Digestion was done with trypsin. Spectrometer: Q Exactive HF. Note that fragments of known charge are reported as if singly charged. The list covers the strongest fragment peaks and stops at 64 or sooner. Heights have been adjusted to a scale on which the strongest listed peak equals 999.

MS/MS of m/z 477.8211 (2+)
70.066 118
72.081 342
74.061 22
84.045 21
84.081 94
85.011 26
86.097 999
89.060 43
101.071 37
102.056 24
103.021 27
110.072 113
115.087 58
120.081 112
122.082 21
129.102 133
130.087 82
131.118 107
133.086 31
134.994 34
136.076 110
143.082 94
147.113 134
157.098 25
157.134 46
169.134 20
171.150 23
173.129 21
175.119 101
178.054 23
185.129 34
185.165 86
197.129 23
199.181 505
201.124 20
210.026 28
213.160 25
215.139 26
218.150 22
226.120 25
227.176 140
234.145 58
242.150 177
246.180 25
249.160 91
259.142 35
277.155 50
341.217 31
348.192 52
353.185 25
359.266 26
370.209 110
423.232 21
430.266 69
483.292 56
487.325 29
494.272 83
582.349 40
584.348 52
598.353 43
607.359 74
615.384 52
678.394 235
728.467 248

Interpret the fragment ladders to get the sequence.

Precursor at m/z 477.8211 and 2+, hence neutral mass 953.628 Da.

The y ions, taken from the C-terminus, build up from water plus a proton (19.018):
y1 147.113: +128.095 = K
y2 246.180: +99.067 = V
y3 359.266: +113.086 = L/I
y4 487.325: +128.059 = Q
y5 615.384: +128.059 = Q
y6 728.467: +113.083 = L/I
Spacing between the final y ion and MH+: 226.17 = maybe L/I + L/I

Partial sequence: (226.17 Da)LQQLVK. Leu and Ile weigh the same, so both are written L.

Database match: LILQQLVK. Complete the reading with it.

- LI: calculated 226.168, observed 226.17
Its calculated mass is 953.627 Da, and the precursor gives 953.628.

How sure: 99%
What each peak is:
147.11: y1
246.18: y2
359.27: y3
487.33: y4
615.38: y5
728.47: y6
227.18: b2
129.10: y1-H2O
130.09: y1-NH3
598.35: y5-NH3
199.18: a2
185.17: int LV-CO
213.16: int LV
242.15: int LQ
341.22: int QLV
370.21: int LQQ
483.29: int ILQQ
72.08: immonium V
84.05: immonium Q-NH3
84.08: immonium K-NH3
86.10: immonium L/I
101.07: immonium Q